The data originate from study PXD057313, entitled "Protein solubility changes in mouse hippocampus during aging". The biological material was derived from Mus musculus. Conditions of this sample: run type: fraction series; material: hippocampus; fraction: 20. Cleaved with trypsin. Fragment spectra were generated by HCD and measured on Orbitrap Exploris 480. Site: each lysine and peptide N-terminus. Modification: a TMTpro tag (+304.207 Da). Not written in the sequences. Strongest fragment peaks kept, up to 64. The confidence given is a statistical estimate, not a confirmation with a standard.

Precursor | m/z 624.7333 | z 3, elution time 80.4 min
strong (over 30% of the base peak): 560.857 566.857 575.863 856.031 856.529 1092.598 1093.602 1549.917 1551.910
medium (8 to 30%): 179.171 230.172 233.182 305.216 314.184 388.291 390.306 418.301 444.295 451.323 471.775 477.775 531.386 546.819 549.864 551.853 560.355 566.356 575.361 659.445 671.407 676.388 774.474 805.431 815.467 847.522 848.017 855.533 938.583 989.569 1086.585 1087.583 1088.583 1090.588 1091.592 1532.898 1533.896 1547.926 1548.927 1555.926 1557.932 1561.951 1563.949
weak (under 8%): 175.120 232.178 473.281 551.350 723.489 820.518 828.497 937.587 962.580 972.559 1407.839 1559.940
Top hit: LLQDSQKK
Chance of being right: 0.90
Modifications: only the fixed ones
Chemical formula: C65[13C]21H149N15[15N]6O23
Cleavages seen: 6 of 7
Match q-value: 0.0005
Precursor neutral mass: 1871.178 Da
Residues the ladder does not order: S5-Q6
Annotated peaks:
ion	m/z
intact tag	305.216
a1	390.306
b1	418.301
y1	451.323
b2	531.386
y4^2	549.864
b3	659.445
y6^2	671.407
b4	774.474
b6	989.569